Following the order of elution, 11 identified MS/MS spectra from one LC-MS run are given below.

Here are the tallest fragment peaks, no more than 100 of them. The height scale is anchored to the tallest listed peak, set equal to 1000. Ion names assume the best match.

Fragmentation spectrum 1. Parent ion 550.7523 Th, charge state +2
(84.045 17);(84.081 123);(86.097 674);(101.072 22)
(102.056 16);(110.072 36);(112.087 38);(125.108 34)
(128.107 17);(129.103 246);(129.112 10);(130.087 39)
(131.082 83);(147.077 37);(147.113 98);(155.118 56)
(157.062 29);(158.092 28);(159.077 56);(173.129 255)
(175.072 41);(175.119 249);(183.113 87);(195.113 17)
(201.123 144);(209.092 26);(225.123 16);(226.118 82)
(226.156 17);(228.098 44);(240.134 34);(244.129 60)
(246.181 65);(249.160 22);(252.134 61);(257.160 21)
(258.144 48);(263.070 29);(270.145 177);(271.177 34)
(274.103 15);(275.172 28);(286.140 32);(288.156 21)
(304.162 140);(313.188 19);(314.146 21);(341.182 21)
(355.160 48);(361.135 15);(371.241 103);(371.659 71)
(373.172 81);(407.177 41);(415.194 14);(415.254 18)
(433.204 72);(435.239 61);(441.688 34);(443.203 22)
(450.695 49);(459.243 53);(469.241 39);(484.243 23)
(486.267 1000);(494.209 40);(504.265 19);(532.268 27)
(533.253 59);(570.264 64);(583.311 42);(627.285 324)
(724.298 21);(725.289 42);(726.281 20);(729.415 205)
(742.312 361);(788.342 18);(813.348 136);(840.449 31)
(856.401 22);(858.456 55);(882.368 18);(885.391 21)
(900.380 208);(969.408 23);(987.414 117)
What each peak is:
y1 +R 175.119
y2 +E 304.162
y3 +E 433.204
y4 +H 570.264
y5 +G 627.285
y5^2+ 314.146
y6 +N[+0.9840] 742.312
y6^2+ 371.659
y7 +A 813.348
y7^2+ 407.177
y8 +S 900.380
y8^2+ 450.695
y9 +S 987.414
y9^2+ 494.209
b2 +LS 201.123
b3 +S 288.156
y1-17 158.092
y3-18 415.194
y6-18 724.298
y6-17 725.289
y8-18 882.368
y8-18^2+ 441.688
y9-18 969.408
b2-18 183.113
b3-18 270.145
b4-18 341.182
a2 173.129
SA-28 internal 131.082
SS-28 internal 147.077
SS-18 internal 157.062
SA internal 159.077
SS internal 175.072
SAN[+0.9840] internal 274.103
SSAN[+0.9840] internal 361.135
Imm-E-18 84.045
Imm-L/I 86.097
Imm-E 102.056
Imm-H 110.072
Imm-R-17 112.087
Imm-R 129.112
Matches:
1. LSSAN[+0.9840]GHEER: secure, 99%
Precursor neutral mass: 1099.490 Da

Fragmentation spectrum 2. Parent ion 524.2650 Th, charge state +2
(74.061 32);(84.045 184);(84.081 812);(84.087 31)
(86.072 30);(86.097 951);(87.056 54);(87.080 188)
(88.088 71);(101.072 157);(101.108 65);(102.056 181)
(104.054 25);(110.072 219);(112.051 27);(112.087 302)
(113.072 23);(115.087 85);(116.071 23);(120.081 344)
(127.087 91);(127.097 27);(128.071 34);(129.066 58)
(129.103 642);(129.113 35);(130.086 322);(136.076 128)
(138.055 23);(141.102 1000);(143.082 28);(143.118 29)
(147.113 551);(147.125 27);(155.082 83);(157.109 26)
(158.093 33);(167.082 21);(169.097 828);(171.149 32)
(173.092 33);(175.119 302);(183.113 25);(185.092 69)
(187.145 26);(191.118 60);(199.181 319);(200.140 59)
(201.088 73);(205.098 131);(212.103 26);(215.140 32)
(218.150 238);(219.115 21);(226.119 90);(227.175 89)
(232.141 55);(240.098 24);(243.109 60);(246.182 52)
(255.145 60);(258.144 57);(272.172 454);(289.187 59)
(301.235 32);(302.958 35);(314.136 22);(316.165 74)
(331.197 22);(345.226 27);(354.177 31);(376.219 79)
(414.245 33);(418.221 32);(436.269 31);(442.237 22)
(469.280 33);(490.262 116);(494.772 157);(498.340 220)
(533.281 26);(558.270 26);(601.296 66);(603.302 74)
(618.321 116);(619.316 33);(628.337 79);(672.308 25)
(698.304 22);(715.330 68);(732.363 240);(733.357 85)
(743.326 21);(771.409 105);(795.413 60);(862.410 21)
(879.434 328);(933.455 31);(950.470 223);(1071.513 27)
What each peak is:
y1 +K 147.113
y2 +A 218.150
y3 +A 289.187
y4 +S 376.219
y5 +N 490.262
y6 +Q 618.321
y7 +N 732.363
y8 +F 879.434
y9 +A 950.470
b2 +PA 169.097
b3 +F 316.165
b5 +NQ 558.270
b6 +N 672.308
y1-18 129.103
y1-17 130.086
y2-18 200.140
y6-17 601.296
y8-17 862.410
a2 141.102
Imm-Q-17 84.045
Imm-K-17 84.081
Imm-N 87.056
Imm-Q 101.072
Imm-K 101.108
Imm-F 120.081
Matches:
1. PAFNQNSAAK: secure, 99%
Precursor neutral mass: 1046.515 Da

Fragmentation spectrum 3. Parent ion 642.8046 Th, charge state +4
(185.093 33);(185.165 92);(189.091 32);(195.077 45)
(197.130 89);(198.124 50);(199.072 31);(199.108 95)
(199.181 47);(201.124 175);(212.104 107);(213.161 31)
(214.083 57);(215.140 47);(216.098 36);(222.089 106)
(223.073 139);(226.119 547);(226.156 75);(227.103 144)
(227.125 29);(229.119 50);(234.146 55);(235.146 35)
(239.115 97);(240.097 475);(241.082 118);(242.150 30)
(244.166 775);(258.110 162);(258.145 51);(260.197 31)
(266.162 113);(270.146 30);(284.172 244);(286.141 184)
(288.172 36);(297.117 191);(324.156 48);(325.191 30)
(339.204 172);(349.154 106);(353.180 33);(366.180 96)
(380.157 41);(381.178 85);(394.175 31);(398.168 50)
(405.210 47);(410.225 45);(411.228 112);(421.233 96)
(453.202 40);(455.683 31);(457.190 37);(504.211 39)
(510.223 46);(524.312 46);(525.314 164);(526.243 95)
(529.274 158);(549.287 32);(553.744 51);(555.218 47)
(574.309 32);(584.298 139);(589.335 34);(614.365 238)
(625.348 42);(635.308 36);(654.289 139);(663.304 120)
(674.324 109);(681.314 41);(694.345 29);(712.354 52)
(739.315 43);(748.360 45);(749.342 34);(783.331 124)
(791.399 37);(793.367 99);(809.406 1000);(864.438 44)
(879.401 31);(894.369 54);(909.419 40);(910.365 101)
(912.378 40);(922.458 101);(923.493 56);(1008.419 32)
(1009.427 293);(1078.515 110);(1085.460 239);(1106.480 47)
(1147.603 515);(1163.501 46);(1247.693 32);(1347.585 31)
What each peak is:
y2 +HK 284.172
y3 +H 421.233
y4 +Y 584.298
y5 +Q 712.354
y6 +P 809.406
y6^2+ 405.210
y9 +PQL 1147.603
y9^2+ 574.309
y19^2+ 1078.515
b2 +EQ 258.110
y2-18 266.162
y13-18^2+ 791.399
b2-18 240.097
b2-17 241.082
b3-18 297.117
b4-18 394.175
PPE internal 324.156
VPQ internal 325.191
PQL internal 339.204
HEV internal 366.180
GPPE internal 381.178
PPEE internal 453.202
PPEEG internal 510.223
PQYH internal 526.243
PQYHH internal 663.304
Matches:
1. EQGPPEEGSGSHEVPQLPQYHHK via the M+1 peak: probable, 90%
Precursor neutral mass: 2567.189 Da (M+1 peak)

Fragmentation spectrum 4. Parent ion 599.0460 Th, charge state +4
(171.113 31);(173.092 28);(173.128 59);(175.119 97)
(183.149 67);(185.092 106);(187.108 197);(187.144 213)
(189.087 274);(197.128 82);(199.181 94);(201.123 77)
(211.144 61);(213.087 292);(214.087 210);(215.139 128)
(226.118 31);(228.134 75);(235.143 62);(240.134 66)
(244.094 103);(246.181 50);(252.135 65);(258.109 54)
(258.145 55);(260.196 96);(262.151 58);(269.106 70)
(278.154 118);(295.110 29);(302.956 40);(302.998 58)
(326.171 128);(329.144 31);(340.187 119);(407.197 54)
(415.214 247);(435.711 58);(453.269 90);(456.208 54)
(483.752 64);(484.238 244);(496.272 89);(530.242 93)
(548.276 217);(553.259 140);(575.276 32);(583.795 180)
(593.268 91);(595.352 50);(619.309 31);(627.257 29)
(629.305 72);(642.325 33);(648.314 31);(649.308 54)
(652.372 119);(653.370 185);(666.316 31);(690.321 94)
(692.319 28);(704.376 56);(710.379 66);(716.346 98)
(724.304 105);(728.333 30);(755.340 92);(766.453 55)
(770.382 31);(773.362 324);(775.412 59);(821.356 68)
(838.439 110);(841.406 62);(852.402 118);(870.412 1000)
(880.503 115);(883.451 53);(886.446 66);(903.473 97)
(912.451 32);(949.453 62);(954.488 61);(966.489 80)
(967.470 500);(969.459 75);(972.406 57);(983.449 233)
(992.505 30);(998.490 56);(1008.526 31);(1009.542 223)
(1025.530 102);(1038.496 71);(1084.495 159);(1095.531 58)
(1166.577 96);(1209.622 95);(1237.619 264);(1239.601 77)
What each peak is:
y2 +MK 278.154
y3 +H 415.214
y4 +D 530.242
y5 +V 629.305
y6 +S 716.346
y7 +G 773.362
y8 +P 870.412
y8^2+ 435.711
y9 +P 967.470
y9^2+ 484.238
y10 +A 1038.496
b2 +ST 189.087
b11^2+ 642.325
y8-18 852.402
y9-18 949.453
b9-18 1008.526
a3 258.145
AAP internal 240.134
PPG internal 252.135
PDL internal 326.171
QEA internal 329.144
PGSVD internal 456.208
PPGSVD internal 553.259
PGSVDH internal 593.268
Matches:
1. STPDLLRDQQEAAPPGSVDHMK via the M+1 peak: probable, 90%
Precursor neutral mass: 2392.155 Da (M+1 peak)

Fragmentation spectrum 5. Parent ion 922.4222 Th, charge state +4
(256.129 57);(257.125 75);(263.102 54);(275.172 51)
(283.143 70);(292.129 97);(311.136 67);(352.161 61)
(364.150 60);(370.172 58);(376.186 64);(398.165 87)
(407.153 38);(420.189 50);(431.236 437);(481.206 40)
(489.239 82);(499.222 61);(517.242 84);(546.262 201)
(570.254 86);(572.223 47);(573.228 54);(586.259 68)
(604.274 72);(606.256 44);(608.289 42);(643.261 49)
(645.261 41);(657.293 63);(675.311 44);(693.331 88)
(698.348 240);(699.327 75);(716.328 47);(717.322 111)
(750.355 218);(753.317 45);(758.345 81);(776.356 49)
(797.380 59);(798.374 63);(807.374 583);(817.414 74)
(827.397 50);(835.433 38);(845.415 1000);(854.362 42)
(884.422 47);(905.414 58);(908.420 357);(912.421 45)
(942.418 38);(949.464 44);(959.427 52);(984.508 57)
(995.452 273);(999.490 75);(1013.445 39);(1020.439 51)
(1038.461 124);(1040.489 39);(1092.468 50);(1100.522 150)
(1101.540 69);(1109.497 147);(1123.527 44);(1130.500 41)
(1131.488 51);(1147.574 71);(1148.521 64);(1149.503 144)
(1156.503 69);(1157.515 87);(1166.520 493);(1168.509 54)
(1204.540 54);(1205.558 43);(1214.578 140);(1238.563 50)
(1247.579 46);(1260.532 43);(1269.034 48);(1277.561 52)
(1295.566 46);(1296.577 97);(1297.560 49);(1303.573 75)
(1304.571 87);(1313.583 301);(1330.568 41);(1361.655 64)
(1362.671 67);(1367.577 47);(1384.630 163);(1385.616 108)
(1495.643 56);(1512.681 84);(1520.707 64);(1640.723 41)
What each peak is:
y4 431.236
y5 +D 546.262
y6 +F 693.331
y7 +G 750.355
y8 +G 807.374
y9 +T 908.420
y10 +S 995.452
y11 +N 1109.497
y12 +G 1166.520
y13 +F 1313.583
y13^2+ 657.293
y14 +A 1384.630
y15 +Q 1512.681
y16 +Q 1640.723
b8 698.348
b9 +F 845.415
b11 +PG 999.490
b14 +TGG 1214.578
b15 +F 1361.655
b19^2+ 884.422
y11-17 1092.468
y12-18 1148.521
y12-17 1149.503
y13-18 1295.566
y15-17 1495.643
b9-18 827.397
b16-17^2+ 716.328
PGT internal 256.129
QQ internal 257.125
FD internal 263.102
YQ internal 292.129
TFD internal 364.150
PGTGG internal 370.172
PGAGD internal 398.165
DYQ internal 407.153
YQQ internal 420.189
PGTGGF internal 517.242
y13-18 iso1 1296.577
Matches:
1. KPGAGDTAFPGTGGFSATFDYQQAFGNSTGGFDGQAR via the M+1 peak: probable, 90%
Precursor neutral mass: 3685.660 Da (M+1 peak)

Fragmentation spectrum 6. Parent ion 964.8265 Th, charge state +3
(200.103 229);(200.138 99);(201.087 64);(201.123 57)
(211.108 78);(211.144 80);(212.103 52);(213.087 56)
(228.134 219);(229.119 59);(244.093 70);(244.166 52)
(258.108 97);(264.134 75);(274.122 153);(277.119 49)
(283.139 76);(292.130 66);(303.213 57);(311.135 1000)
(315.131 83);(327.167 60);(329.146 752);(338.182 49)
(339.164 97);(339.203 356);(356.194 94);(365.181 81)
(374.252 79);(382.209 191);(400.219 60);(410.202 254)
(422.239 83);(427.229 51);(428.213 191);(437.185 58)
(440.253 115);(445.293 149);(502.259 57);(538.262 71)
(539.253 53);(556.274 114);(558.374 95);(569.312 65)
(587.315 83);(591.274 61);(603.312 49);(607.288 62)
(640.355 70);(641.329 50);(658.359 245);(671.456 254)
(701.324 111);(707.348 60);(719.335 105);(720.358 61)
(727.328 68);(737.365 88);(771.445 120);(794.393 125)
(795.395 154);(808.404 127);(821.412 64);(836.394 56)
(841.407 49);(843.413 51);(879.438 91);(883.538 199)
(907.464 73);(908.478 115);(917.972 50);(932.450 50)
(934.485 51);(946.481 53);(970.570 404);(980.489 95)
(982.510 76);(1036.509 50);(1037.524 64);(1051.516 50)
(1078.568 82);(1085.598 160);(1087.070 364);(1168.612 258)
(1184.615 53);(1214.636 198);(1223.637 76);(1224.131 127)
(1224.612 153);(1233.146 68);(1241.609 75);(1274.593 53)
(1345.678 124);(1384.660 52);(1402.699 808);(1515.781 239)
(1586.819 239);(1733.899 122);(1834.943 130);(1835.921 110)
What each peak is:
y2 +RK 303.213
y3 +A 374.252
y4 +A 445.293
y5 +L 558.374
y6 +L 671.456
y8 +PD 883.538
y9 +S 970.570
y10 +D 1085.598
y11 +E 1214.636
y12 +M 1345.678
y13 +G 1402.699
y14 +I 1515.781
y15 +A 1586.819
y16 +F 1733.899
y17 +T 1834.943
y17^2+ 917.972
y20^2+ +PLQ 1087.070
y21^2+ +Y 1168.612
b2 +EA 201.087
b3 +Q 329.146
b4 +V 428.213
b5 +Q 556.274
b6 +Y 719.335
y20-17^2+ 1078.568
y22-18^2+ 1223.637
y22-17^2+ 1224.131
b3-18 311.135
b4-18 410.202
b5-18 538.262
b5-17 539.253
b6-18 701.324
a4 400.219
AQ internal 200.103
QV-28 internal 200.138
DL-28 internal 201.123
PL internal 211.144
PD internal 213.087
QV internal 228.134
DL internal 229.119
QY-28 internal 264.134
QY internal 292.130
PLQ internal 339.203
QVQ internal 356.194
AQVQ internal 427.229
PLQT internal 440.253
PLQTF internal 587.315
PLQTFA internal 658.359
Matches:
1. EAQVQYPLQTFAIGMEDSPDLLAARK via the M+1 peak: probable, 90%
Precursor neutral mass: 2891.458 Da (M+1 peak)

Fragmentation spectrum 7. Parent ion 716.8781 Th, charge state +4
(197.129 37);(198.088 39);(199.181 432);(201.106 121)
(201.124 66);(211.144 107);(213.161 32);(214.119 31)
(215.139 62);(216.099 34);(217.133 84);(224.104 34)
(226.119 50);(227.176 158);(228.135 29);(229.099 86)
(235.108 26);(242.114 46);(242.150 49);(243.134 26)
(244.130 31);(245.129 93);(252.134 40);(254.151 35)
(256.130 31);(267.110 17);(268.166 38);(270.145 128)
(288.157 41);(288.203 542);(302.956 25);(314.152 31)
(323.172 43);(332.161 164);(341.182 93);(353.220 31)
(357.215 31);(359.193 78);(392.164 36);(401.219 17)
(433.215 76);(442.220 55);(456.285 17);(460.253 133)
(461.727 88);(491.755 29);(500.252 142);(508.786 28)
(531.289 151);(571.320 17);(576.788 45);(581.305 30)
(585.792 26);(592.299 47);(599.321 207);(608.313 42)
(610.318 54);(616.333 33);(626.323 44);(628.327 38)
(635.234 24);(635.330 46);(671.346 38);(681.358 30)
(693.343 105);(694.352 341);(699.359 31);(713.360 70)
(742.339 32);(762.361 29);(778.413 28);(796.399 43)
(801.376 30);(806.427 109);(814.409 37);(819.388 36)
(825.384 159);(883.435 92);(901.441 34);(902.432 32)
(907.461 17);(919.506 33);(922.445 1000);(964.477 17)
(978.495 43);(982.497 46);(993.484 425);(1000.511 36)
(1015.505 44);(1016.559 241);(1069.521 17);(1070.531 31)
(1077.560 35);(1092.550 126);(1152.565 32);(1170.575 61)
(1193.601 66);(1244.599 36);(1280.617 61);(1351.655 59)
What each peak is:
y2 +LR 288.203
y4 +GD 460.253
y5 +A 531.289
y6 +Y 694.352
y8 +PM 922.445
y8^2+ 461.727
y9 +A 993.484
y10 +V 1092.550
y11 +T 1193.601
b2 +LI 227.176
a2 199.181
NT-18 internal 198.088
PM-28 internal 201.106
TV internal 201.124
IP internal 211.144
VN internal 214.119
NT internal 216.099
PF-28 internal 217.133
PM internal 229.099
FS internal 235.108
PF internal 245.129
SPA internal 256.130
PAV internal 268.166
TSV-18 internal 270.145
TSV internal 288.157
PFS-18 internal 314.152
PFS internal 332.161
STVA internal 359.193
PMY internal 392.164
PFSPA internal 500.252
PFSPAV internal 599.321
Matches:
1. LIPFSPAVNTSVSTVASTVAPMYAGDLR: probable, 90%
Precursor neutral mass: 2863.483 Da

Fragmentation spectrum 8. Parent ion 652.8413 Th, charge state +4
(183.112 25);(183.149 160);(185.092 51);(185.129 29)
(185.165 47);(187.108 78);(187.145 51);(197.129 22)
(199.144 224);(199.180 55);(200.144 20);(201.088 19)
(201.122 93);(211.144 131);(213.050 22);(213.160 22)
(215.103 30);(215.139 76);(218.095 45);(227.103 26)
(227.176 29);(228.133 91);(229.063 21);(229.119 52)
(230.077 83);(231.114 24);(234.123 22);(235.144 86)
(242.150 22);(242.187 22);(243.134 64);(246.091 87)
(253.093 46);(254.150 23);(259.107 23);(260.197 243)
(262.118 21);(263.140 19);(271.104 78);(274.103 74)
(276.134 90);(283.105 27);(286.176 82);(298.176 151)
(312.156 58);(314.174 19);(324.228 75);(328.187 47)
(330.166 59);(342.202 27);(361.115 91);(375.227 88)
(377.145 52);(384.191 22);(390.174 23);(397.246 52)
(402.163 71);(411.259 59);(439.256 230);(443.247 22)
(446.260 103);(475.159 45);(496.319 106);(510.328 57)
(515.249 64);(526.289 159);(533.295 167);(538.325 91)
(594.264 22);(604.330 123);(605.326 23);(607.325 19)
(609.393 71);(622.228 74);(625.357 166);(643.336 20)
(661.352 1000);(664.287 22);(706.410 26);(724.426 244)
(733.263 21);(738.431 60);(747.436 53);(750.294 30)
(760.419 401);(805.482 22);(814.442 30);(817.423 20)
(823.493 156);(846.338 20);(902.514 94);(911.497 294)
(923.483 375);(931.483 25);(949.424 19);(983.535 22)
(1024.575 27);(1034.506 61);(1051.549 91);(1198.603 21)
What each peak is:
y2 +LK 260.197
y3 +D 375.227
y4 +A 446.260
y5 +S 533.295
y6 +A 604.330
y7 +G 661.352
y8 +V 760.419
y9 +Y 923.483
y10 +Q 1051.549
y11 +F 1198.603
b2 +VV 199.144
b3 +S 286.176
b5 +PI 496.319
b6 +I 609.393
b7 +D 724.426
b8 +V 823.493
y2-18 242.187
y7-18 643.336
y10-17 1034.506
b7-18 706.410
b8-18 805.482
PI-28 internal 183.149
SP internal 185.092
VI-28 internal 185.165
VS internal 187.108
II-28 internal 199.180
ID-28 internal 201.122
PI internal 211.144
VI internal 213.160
DV internal 215.103
NM-28 internal 218.095
II internal 227.176
IN internal 228.133
ID internal 229.119
DN internal 230.077
NF-28 internal 234.123
YV-28 internal 235.144
NM internal 246.091
NF internal 262.118
YV internal 263.140
SAD internal 274.103
FQ internal 276.134
SPI internal 298.176
PII internal 324.228
IDV internal 328.187
IID internal 342.202
NMD internal 361.115
DNF internal 377.145
VSPI internal 397.246
SPII internal 411.259
PIID internal 439.256
NMDN internal 475.159
PIIDV internal 538.325
Matches:
1. VVSPIIDVINMDNFQYVGASADLK: secure, 99%
Precursor neutral mass: 2607.336 Da

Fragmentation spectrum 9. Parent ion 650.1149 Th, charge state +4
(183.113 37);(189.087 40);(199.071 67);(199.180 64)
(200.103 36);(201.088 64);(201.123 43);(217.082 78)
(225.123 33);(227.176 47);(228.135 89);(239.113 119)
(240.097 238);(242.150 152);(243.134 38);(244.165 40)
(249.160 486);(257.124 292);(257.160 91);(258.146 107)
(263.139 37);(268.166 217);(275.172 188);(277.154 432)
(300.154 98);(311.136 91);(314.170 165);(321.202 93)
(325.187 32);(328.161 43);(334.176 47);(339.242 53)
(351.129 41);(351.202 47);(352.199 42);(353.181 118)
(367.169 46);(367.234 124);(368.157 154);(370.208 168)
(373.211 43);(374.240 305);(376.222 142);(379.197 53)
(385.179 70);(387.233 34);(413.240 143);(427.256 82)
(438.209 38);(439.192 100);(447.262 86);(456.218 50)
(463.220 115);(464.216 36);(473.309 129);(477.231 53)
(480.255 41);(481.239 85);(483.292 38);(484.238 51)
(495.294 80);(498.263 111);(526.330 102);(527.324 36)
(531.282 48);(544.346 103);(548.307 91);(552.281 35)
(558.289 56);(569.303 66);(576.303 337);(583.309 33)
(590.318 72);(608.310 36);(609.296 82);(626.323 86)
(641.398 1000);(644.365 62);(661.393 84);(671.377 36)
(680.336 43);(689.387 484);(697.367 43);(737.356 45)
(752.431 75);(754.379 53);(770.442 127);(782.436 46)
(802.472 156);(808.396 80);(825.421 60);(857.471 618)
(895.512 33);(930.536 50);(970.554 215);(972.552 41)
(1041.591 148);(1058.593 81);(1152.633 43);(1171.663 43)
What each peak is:
y2 +QK 275.172
y3 +V 374.240
y4 +V 473.309
y5 +A 544.346
y6 +P 641.398
y6^2+ 321.202
y7 +E 770.442
y8 +S 857.471
y9 +L 970.554
y10 +A 1041.591
b2 +IY 277.154
b3 +V 376.222
b4 +A 447.262
b5 +E 576.303
b6 +L 689.387
b7 +I 802.472
b8 +Q 930.536
b9 +Q 1058.593
b10 +L 1171.663
y2-18 257.160
y2-17 258.146
y5-17 527.324
y7-18 752.431
y11-17 1152.633
b5-18 558.289
b6-18 671.377
a2 249.160
a5 548.307
a6 661.393
LS-18 internal 183.113
SE-28 internal 189.087
SE-18 internal 199.071
LI-28 internal 199.180
QA internal 200.103
AE internal 201.088
LS internal 201.123
SE internal 217.082
EL-18 internal 225.123
LI internal 227.176
VQ internal 228.135
IQ internal 242.150
EL internal 243.134
QQ internal 257.124
YV internal 263.139
PAV internal 268.166
VAE internal 300.154
AEL internal 314.170
QQA internal 328.161
YVA internal 334.176
PAVV internal 367.234
IQQ internal 370.208
VAEL internal 413.240
AELI internal 427.256
QQQA internal 456.218
YVAE internal 463.220
LIQQ internal 483.292
PAVVQ internal 495.294
Matches:
1. IYVAELIQQLQQQALSEPAVVQK via the M+1 peak: probable, 85%
Precursor neutral mass: 2596.430 Da (M+1 peak)

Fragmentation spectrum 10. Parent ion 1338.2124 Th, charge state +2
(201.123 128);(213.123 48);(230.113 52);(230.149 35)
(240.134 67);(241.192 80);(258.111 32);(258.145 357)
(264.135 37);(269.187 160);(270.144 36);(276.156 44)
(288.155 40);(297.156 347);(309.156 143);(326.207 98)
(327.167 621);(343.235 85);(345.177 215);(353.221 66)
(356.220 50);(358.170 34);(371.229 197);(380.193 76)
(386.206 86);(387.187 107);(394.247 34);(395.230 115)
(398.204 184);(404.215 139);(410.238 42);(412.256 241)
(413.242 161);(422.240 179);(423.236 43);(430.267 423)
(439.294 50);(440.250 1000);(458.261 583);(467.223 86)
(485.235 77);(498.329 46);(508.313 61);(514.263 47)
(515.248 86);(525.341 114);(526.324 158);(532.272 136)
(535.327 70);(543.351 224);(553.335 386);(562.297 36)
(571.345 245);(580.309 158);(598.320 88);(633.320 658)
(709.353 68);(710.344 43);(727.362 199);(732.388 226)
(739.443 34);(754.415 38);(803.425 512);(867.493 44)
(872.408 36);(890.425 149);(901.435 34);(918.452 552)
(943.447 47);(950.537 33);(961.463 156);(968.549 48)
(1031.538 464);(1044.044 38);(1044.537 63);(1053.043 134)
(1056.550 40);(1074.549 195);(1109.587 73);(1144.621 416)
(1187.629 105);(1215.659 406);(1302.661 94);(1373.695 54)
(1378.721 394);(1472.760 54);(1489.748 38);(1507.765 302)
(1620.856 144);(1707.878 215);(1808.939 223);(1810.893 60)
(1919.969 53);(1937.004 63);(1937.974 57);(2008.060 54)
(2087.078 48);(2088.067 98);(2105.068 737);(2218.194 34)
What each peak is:
y2 +EK 276.156
y3 +Q 404.215
y4 +Q 532.272
y5 +T 633.320
y6 +V 732.388
y7 +A 803.425
y8 +D 918.452
y9 +L 1031.538
y10 +L 1144.621
y11 +A 1215.659
y12 +Y 1378.721
y13 +E 1507.765
y14 +L 1620.856
y15 +S 1707.878
y16 +T 1808.939
y17 +Q 1937.004
y19 +PA 2105.068
y19^2+ 1053.043
y20^2+ +L 1109.587
b2 +SL 201.123
b3 +S 288.155
b4 +G 345.177
b5 +L 458.261
b6 +L 571.345
b8 +PA 739.443
b9 +Q 867.493
b10 +T 968.549
y2-18 258.145
y3-18 386.206
y3-17 387.187
y4-18 514.263
y4-17 515.248
y8-17 901.435
y13-18 1489.748
y17-17 1919.969
y19-18 2087.078
y19-17 2088.067
y19-18^2+ 1044.044
y19-17^2+ 1044.537
b3-18 270.144
b4-18 327.167
b5-18 440.250
b6-18 553.335
b10-18 950.537
a5 430.267
a6 543.351
QT internal 230.113
QE internal 258.111
PAQ internal 297.156
TQQ internal 358.170
LSGL internal 371.229
PAQT internal 398.204
LPAQ internal 410.238
ALLD internal 413.242
PAQTS internal 485.235
PAQTSL internal 598.320
Matches:
1. SLSGLLPAQTSLEYALLDAVTQQEK: secure, 99%
Precursor neutral mass: 2674.410 Da

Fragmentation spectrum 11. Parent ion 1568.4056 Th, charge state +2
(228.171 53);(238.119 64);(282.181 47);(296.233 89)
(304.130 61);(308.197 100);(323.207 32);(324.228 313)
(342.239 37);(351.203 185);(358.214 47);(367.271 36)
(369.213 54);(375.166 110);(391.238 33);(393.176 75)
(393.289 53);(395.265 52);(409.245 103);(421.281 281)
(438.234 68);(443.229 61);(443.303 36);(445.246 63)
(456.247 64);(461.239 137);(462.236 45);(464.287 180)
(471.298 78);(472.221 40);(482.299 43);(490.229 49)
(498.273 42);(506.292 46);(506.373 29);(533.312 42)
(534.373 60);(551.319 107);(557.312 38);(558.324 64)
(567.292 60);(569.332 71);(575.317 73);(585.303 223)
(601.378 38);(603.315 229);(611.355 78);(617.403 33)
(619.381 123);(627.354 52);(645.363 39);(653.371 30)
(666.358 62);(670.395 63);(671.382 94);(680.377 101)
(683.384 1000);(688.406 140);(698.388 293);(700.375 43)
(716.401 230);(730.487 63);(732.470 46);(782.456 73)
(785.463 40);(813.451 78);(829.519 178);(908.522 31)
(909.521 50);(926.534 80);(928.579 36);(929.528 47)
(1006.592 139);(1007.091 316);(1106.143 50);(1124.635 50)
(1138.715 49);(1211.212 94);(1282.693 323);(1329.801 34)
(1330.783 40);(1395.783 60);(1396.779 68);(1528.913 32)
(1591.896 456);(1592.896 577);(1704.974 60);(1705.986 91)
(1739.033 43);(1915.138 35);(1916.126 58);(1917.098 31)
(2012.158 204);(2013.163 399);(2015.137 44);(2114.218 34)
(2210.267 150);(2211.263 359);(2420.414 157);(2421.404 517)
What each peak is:
y6 683.384
y7 +V 782.456
y8 +F 929.528
y11 +PQQ 1282.693
y12 +L 1395.783
y14 +PV 1591.896
y15 +I 1704.974
y16^2+ +I 909.521
y17 +P 1915.138
y18 +P 2012.158
y18^2+ 1006.592
y20 +PT 2210.267
y22 +PL 2420.414
b4 393.176
b5 +P 490.229
b6 +L 603.315
b7 +I 716.401
b8 +P 813.451
b9 +L 926.534
b11 +PT 1124.635
y6-17 666.358
b3-18 304.130
b4-18 375.166
b5-18 472.221
b6-18 585.303
b7-18 698.388
b9-18 908.522
a5 462.236
a6 575.317
a7 688.406
APL internal 282.181
PLP internal 308.197
PLI internal 324.228
SAPL internal 369.213
APLI internal 395.265
PLPT internal 409.245
PLIP internal 421.281
PPIIPV internal 617.403
PTPPII internal 619.381
y18^2+ iso1 1007.091
y12 iso1 1396.779
y14 iso1 1592.896
y15 iso1 1705.986
y17 iso1 1916.126
y18 iso1 2013.163
y20 iso1 2211.263
Matches:
1. FSSAPLIPLPTPPIIPVLPQQFVPPTNVR: secure, 99%
Precursor neutral mass: 3134.797 Da

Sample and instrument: Source organism: Homo sapiens. Sample details: material: cell line; strain: JHOS4. The peptides result from digestion with trypsin. Fragmentation was carried out by HCD.